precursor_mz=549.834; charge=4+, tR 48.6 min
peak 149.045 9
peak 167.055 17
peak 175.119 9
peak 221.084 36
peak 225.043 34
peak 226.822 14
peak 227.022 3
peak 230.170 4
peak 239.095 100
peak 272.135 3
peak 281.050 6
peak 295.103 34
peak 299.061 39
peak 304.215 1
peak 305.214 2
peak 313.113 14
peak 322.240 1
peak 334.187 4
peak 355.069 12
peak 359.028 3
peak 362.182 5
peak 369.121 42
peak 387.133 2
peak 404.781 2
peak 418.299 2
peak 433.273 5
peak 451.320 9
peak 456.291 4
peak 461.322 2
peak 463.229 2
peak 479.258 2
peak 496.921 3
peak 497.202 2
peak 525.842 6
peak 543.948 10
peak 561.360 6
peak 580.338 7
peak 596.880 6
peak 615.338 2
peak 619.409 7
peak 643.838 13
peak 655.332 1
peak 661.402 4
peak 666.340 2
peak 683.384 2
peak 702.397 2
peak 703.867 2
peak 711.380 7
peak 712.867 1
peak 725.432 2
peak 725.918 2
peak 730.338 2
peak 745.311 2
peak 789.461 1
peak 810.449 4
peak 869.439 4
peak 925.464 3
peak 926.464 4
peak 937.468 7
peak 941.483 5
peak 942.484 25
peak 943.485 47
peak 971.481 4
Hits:
- (+304.21)-AK(+304.21)IEAAEQQPAK(+304.21) - strong, 90%
Mods: a TMTpro tag on the N-terminus, a TMTpro tag on K2 and a TMTpro tag on K12; Calculated mass: 2195.3096 Da; Bond coverage: 9 of 11; Protein's organism: Bdellovibrio bacteriovorus; Residues the ladder does not order: A1-K2, P10-A11
Peak labels: y1 451.320; y3 619.409; b2++ 404.781; b3++ 461.322; b4++ 525.842; b5++ 561.360; b6++ 596.880; b7++ 661.402; b8++ 725.432; b9++ 789.461; tag ion 305.214

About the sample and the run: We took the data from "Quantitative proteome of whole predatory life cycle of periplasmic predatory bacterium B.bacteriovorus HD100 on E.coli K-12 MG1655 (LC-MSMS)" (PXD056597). The specimen is from Bdellovibrio bacteriovorus HD100. Sample details: strain: HD100 and K-12 MG1655; material: cell pellet; genotype: wild type; medium: Ca/HEPES buffer. The peptides result from digestion with trypsin. The mass spectrometer used for acquisition was Orbitrap Fusion Lumos.